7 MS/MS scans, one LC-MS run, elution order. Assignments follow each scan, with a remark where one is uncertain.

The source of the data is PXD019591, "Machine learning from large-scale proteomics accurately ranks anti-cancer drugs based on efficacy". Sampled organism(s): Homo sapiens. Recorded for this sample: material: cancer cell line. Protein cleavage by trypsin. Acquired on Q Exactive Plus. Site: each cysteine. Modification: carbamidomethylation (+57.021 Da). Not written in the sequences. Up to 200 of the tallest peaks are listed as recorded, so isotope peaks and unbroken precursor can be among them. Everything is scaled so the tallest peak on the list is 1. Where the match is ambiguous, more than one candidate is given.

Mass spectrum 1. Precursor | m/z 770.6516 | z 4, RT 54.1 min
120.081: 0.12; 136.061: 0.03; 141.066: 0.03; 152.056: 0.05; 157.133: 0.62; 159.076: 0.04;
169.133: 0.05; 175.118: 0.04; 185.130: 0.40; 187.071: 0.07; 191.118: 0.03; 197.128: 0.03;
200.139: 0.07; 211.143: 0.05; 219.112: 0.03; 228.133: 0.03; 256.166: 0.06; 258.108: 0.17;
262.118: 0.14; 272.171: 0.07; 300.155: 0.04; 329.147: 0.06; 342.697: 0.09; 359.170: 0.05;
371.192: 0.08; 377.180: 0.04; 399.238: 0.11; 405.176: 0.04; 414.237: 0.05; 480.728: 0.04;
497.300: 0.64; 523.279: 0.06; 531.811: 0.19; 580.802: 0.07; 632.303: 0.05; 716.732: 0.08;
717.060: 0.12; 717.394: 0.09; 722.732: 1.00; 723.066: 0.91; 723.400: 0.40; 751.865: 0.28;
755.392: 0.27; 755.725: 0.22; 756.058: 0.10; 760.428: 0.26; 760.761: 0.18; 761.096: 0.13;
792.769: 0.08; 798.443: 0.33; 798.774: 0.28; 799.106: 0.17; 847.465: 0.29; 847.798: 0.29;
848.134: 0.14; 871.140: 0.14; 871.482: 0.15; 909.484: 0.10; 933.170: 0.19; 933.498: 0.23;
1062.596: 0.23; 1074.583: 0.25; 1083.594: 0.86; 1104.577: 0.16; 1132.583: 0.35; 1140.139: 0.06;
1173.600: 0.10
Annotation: y1 (175.12) | y2 (272.17) | y6 2+ (342.70) | y7 2+ (399.24) | y9 2+ (497.30) | y10 2+ (580.80) | y20 2+ (1132.58) | y20 3+ (755.39) | b2 (185.13) | b3 (256.17) | b4 (371.19) | y10-H3PO4 2+ (531.81) | y20-H3PO4 2+ (1083.59) | y21-H3PO4 2+ (1140.14) | a2 (157.13) | internal AD-CO (159.08) | internal PV-CO (169.13) | internal AD (187.07) | internal AF-CO (191.12) | internal PV (197.13) | internal NL-CO (200.14) | internal LP (211.14) | internal AF (219.11) | internal NL (228.13) | internal ADA (258.11) | internal FN (262.12) | internal IAD (300.16) | internal ADAF (405.18) | immonium F (120.08) | y20 3+ iso1 (755.73) | y20 3+ iso2 (756.06)
Putative peptide: AIADAFNLPSSHLRPITDS[+79.9663]PVLGAQRPR (very likely, 90%)
Theoretical neutral mass: 3078.5764 Da | Protein's organism: Homo sapiens

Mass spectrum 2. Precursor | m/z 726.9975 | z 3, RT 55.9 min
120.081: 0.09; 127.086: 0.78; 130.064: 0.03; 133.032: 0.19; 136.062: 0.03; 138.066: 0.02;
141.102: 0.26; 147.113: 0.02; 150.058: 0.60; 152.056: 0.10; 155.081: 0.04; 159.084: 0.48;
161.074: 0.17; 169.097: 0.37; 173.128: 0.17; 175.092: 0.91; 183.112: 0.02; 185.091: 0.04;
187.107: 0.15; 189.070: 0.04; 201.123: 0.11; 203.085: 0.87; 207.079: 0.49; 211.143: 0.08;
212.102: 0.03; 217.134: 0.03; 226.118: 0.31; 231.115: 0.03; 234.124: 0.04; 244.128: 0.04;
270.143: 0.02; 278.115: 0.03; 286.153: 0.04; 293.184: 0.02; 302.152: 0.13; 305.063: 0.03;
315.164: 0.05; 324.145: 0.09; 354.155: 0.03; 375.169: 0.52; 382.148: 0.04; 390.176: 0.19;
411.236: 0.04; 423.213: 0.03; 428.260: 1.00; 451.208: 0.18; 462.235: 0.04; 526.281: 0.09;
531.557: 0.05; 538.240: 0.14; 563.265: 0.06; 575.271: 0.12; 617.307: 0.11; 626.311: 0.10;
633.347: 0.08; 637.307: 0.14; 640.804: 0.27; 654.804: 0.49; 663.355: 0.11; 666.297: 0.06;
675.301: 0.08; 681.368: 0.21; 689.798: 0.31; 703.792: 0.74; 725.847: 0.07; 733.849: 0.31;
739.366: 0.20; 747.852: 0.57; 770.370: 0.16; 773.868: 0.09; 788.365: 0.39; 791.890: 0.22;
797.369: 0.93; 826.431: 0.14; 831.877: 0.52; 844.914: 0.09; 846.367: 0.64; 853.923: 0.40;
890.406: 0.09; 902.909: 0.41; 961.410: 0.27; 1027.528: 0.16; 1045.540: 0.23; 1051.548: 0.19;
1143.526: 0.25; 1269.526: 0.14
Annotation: y1 (150.06) | y2 (207.08) | y3 (278.12) | y4 (375.17) | b2 (201.12) | b12 (1269.53) | b13 2+ (703.79) | b15 2+ (846.37) | b16 2+ (902.91) | y2-H2O (189.07) | b2-H2O (183.11) | b3-H2O (270.14) | b10-H3PO4 (961.41) | b13-H3PO4 2+ (654.80) | b14-H3PO4 2+ (747.85) | b16-H3PO4 2+ (853.92) | a2 (173.13) | internal PAG (226.12) | internal HWV (423.21) | internal PIHWV (633.35)
Putative peptide: LSSESHHGGS[+79.9663]PIHWVLPAGM (toss-up, 45%); LSS[+79.9663]ESHHGGSPIHWVLPAGM (long shot, 25%); LSSES[+79.9663]HHGGSPIHWVLPAGM (long shot, 15%); LS[+79.9663]SESHHGGSPIHWVLPAGM (long shot, 5%)
Protein's organism: Homo sapiens

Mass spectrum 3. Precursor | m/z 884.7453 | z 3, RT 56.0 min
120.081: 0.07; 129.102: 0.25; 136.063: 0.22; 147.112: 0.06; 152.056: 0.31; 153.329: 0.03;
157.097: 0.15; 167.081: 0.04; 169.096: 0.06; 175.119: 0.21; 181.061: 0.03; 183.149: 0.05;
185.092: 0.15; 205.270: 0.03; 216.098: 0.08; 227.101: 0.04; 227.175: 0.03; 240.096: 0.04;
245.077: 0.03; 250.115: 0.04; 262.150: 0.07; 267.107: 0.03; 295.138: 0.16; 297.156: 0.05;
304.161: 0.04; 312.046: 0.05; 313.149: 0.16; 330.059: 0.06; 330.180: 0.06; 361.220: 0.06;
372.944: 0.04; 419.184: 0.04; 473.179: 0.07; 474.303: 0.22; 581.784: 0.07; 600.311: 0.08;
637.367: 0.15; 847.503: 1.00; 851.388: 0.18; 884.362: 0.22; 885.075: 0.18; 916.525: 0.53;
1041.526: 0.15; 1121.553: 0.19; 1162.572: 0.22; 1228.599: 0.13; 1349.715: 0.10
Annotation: y1 (175.12) | y2 (262.15) | y3 (361.22) | y4 (474.30) | y5 (637.37) | y7 (847.50) | b2 (185.09) | b3 (313.15) | b4 (473.18) | y8-H3PO4 (916.53) | y12-H3PO4 (1349.72) | y19-H3PO4 2+ (1121.55) | b2-H2O (167.08) | b3-H2O (295.14) | a2 (157.10) | internal SQ (216.10) | immonium F (120.08)
Putative peptide: PSQCSEFIQQSSMKS[+79.9663]PLYLVSR (very likely, 95%)
Theoretical neutral mass: 2651.2125 Da | Protein's organism: Homo sapiens

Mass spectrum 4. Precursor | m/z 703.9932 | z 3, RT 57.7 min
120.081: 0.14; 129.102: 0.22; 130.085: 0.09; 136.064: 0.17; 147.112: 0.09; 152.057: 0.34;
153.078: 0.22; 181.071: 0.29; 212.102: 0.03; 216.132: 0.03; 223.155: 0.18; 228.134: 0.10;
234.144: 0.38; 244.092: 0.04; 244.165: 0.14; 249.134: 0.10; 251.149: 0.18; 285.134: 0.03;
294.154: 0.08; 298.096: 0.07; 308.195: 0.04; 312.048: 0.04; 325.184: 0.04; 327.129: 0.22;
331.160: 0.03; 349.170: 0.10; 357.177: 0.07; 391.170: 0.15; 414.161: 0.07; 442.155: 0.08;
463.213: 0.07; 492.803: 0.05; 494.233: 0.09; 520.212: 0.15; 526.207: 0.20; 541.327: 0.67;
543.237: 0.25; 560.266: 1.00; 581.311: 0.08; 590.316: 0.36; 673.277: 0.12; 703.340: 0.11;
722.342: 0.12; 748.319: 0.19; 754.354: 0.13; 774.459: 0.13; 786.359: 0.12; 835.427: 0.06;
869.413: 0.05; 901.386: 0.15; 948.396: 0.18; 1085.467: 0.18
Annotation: no ion series assigned
Putative peptide: no confident match

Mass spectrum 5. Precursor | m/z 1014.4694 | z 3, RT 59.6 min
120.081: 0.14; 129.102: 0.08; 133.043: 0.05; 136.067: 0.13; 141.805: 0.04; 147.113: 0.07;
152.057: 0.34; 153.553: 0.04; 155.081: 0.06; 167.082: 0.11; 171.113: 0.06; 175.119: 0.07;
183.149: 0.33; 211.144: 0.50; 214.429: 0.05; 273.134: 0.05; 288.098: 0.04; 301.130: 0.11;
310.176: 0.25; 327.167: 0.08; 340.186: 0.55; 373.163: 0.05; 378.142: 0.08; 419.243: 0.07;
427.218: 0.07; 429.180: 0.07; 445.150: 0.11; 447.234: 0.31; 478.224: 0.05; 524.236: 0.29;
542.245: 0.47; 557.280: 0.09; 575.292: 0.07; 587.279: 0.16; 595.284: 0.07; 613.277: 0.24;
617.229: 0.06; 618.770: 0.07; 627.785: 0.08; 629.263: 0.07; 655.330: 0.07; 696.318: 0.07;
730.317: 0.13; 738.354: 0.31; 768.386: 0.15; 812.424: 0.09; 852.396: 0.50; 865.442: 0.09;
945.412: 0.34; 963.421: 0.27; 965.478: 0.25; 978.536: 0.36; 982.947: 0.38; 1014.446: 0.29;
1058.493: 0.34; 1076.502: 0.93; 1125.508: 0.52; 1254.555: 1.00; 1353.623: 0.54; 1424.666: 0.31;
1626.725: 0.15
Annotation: y1 (147.11) | y2 (310.18) | y3 (447.23) | y4 (575.29) | y5 (738.35) | y6 (852.40) | y7 (965.48) | y8 (1125.51) | y9 (1254.56) | y9 2+ (627.79) | y10 (1353.62) | y11 (1424.67) | y13 (1626.73) | b2 (211.14) | b3 (378.14) | b9 (963.42) | b10 (1076.50) | y1-H2O (129.10) | y4-H2O (557.28) | y9-H2O 2+ (618.77) | b6-H2O (629.26) | b7-H2O (730.32) | b9-H3PO4 (865.44) | b9-H2O (945.41) | b10-H2O (1058.49) | a2 (183.15) | internal AV (171.11) | internal HY-CO (273.13) | internal HY (301.13) | internal PLE (340.19) | internal PLES (427.22) | internal PLESD (542.25) | immonium C(cam) (133.04)
Putative peptide: LPS[+79.9663]PTATSQLPLESDAVECLNYQHYK (very likely, 90%)
Theoretical neutral mass: 3040.3889 Da | Protein's organism: Homo sapiens

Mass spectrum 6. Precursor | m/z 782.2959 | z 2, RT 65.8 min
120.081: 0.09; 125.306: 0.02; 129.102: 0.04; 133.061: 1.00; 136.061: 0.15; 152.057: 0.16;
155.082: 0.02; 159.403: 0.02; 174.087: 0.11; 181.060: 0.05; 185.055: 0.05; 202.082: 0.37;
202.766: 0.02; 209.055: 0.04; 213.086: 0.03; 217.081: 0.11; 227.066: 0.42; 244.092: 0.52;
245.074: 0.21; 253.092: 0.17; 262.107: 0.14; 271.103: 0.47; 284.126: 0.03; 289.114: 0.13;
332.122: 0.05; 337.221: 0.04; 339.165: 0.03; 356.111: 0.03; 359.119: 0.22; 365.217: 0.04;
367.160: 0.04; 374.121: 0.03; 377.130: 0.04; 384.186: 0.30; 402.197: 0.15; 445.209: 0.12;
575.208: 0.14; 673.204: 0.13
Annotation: y1 (133.06) | y3 (377.13) | b2 (202.08) | b3 (289.11) | b4 (402.20) | y2-H2O (244.09) | y2-NH3 (245.07) | y3-H2O (359.12) | b2-NH3 (185.06) | b3-H2O (271.10) | b4-H2O (384.19) | a2 (174.09) | internal EDE-H2O (356.11) | internal EDE (374.12) | immonium F (120.08)
Putative peptide: NSSLLS[+79.9663]FDNEDEN (near certain, 98%)
Theoretical neutral mass: 1562.5774 Da | Protein's organism: Homo sapiens

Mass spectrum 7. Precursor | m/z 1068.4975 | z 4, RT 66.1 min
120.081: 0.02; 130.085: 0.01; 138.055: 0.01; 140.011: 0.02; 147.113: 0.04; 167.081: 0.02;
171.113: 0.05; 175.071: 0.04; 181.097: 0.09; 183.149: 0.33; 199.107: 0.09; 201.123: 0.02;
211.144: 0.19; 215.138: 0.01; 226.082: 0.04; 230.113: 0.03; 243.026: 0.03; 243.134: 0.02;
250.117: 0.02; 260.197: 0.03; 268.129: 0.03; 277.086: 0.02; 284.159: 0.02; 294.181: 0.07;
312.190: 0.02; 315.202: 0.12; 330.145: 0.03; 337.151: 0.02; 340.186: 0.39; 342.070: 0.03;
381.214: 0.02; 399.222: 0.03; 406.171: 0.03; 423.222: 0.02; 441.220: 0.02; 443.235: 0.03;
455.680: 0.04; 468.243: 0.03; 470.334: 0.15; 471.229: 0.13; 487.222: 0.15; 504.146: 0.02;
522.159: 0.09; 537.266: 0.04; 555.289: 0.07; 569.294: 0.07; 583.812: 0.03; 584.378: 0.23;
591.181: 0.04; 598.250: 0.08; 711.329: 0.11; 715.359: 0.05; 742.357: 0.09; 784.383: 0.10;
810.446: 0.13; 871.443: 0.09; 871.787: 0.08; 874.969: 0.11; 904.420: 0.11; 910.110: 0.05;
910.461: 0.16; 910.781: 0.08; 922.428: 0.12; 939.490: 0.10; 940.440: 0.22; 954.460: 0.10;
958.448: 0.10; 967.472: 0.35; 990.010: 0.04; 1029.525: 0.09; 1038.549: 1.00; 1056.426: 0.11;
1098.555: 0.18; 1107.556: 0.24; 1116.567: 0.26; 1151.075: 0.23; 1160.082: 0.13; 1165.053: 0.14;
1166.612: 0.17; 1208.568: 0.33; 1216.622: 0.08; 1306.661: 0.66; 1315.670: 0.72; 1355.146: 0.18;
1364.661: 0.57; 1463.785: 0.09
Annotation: y1 (147.11) | y2 (260.20) | y4 (470.33) | y5 (584.38) | y11 (1166.61) | y11 2+ (583.81) | y14 (1463.79) | y15 2+ (810.45) | y16 2+ (874.97) | y17 2+ (939.49) | y18 2+ (990.01) | y19 2+ (1038.55) | y25 2+ (1364.66) | y25 3+ (910.11) | b2 (175.07) | b3 (342.07) | b10 (1056.43) | y1-NH3 (130.09) | y19-H2O 2+ (1029.53) | y21-H3PO4 2+ (1116.57) | y22-H3PO4 2+ (1160.08) | y23-H3PO4 2+ (1216.62) | y25-H3PO4 2+ (1315.67) | b5-H2O (522.16) | b10-H3PO4 (958.45) | internal PT-CO (171.11) | internal PT-H2O (181.10) | internal PI-CO (183.15) | internal PT (199.11) | internal SL (201.12) | internal PI (211.14) | internal LT (215.14) | internal TQ (230.11) | internal IE (243.13) | internal EM[+15.9949] (277.09) | internal PTL-H2O (294.18) | internal PTL (312.19) | internal PIE (340.19) | internal PTLS (399.22) | internal QPIE (468.24) | internal PIEM[+15.9949] (487.22)
Putative peptide: SSS[+79.9663]PTSSLTQPIEM[+15.9949]PTLSSS[+79.9663]PTEERPTVGPGQQDNPLLK selected as M+1 (toss-up, 60%); SSS[+79.9663]PTSSLTQPIEM[+15.9949]PTLSS[+79.9663]SPTEERPTVGPGQQDNPLLK selected as M+1 (long shot, 15%); other (long shot, 25%)